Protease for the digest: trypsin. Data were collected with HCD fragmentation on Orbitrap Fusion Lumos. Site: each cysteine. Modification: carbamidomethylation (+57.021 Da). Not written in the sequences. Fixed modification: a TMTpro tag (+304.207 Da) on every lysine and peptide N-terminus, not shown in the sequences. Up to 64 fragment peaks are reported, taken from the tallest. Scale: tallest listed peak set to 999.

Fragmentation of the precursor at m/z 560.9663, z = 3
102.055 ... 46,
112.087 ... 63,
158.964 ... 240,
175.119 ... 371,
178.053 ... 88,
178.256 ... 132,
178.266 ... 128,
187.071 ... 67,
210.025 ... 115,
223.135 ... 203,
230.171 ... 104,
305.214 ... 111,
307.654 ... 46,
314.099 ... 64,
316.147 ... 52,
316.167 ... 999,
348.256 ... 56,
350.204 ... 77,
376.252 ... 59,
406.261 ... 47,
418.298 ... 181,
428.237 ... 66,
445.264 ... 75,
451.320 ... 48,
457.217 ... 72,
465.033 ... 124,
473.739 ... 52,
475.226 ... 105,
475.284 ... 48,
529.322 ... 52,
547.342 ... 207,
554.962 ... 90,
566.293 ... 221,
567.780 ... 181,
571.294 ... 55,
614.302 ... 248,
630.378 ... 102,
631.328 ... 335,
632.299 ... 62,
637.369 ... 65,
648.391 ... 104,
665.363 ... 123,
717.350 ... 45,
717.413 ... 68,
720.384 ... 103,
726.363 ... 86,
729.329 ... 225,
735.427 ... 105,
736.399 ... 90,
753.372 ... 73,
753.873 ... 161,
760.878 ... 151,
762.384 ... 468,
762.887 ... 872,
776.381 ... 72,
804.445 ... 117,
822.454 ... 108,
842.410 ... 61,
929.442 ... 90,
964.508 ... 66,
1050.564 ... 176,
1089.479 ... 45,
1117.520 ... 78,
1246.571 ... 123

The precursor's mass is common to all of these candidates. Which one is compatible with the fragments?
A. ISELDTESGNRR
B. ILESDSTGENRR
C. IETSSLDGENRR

C
b and y ion matches: 5 for A, 8 for B and 14 for C.

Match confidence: very strong, 99%
Matched peaks: 316.167 y5^2, 175.119 y1, 631.328 y5, 614.302 y5-NH3, 729.329 y6-NH3, 547.342 b2, 223.135 y3^2, 567.780 y10^2, 418.298 b1, 1050.564 b7, 1246.571 y11-NH3, 804.445 b5-H2O, 305.214 cleaved tag, 822.454 b5, 735.427 b4, 648.391 b3, 630.378 b3-H2O, 929.442 y8-NH3, 554.962 prec-H2O^3, 1117.520 y10-NH3, 445.264 y3, 457.217 int. GENR, 717.413 b4-H2O, 187.071 int. GE, 428.237 y3-NH3, 112.087 immonium R-NH3, 632.299 y11^2, 842.410 y7-NH3, 473.739 y8^2, 102.055 immonium E, 307.654 y5-NH3^2